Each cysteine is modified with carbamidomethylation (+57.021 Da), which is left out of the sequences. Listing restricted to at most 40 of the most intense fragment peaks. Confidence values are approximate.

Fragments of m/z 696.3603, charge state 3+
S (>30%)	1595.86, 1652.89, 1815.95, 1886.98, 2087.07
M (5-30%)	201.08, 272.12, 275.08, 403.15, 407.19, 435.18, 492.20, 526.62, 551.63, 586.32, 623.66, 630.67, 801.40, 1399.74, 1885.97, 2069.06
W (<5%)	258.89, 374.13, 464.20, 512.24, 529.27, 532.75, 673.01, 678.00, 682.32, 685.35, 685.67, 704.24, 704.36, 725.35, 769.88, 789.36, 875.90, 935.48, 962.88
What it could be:
1. AEAYGPVTQGIAKPVN[+0.9840]DLSR (confidence 65%)
Peak labels:
272.12  b3+
435.18  b4+
492.20  b5+
704.36  y6+
789.36  b8+
801.40  y7+
935.48  y18-NH3++
1399.74  y13+
1595.86  y15+
1652.89  y16+
1815.95  y17+
1886.98  y18+
2087.07  precursor+

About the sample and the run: The sample was digested using trypsin.